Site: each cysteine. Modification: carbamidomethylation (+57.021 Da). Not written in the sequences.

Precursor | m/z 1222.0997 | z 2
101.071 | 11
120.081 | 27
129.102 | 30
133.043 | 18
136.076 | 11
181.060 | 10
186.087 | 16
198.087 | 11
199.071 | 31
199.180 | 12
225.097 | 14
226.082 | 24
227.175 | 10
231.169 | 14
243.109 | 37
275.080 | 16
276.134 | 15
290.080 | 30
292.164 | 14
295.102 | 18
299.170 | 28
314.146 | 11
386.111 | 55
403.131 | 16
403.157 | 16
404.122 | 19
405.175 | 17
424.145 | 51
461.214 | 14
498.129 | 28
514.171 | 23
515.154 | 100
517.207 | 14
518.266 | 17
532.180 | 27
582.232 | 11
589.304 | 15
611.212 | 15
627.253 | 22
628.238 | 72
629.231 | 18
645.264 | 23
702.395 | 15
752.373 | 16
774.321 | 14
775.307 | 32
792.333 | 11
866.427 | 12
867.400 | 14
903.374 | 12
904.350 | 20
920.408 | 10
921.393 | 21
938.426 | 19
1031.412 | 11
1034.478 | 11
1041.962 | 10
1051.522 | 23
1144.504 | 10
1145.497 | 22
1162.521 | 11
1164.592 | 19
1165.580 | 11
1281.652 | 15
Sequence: QNCELFEQLGEYKFQNALLV, high
Mods: only the fixed ones; Matched intensity: 62%; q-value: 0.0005; Organism: Homo sapiens; Neutral mass: 2442.185 Da; Residues the ladder does not order: Q1-N2, C3-E4, E7-L9, G10-L18, L19-V20
Explained peaks:
* 101.071 = a(1)
* 120.081 = Imm-F
* 133.043 = Imm-C(cam)
* 136.076 = Imm-Y
* 186.087 = int. NA
* 199.180 = int. LL-CO
* 225.097 = b(2)-H2O
* 226.082 = b(2)-NH3
* 227.175 = int. LL
* 231.169 = y(2)
* 243.109 = b(2)
* 275.080 = int. NC
* 276.134 = int. FQ
* 290.080 = int. CE
* 292.164 = int. YK
* 299.170 = int. QLG
* 314.146 = int. QNA
* 386.111 = b(3)-NH3
* 404.122 = int. NCE
* 405.175 = int. FEQ
* 461.214 = int. FQNA
* 514.171 = b(4)-H2O
* 515.154 = b(4)-NH3
* 517.207 = int. NCEL
* 532.180 = b(4)
* 627.253 = b(5)-H2O
* 628.238 = b(5)-NH3
* 645.264 = b(5)
* 774.321 = b(6)-H2O
* 775.307 = b(6)-NH3
* 792.333 = b(6)
* 904.350 = b(7)-NH3
* 1041.962 = b(17)-NH3 2+
* 1144.504 = b(9)-H2O
* 1145.497 = b(9)-NH3
* 1162.521 = b(9)

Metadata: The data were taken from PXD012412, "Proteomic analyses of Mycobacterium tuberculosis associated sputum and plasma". Species listed for the study: Mycobacterium tuberculosis and Homo sapiens. Sample conditions: extract: FASP tryptic digest. Proteins were digested with trypsin. Fragment spectra were generated by HCD and measured on Q Exactive.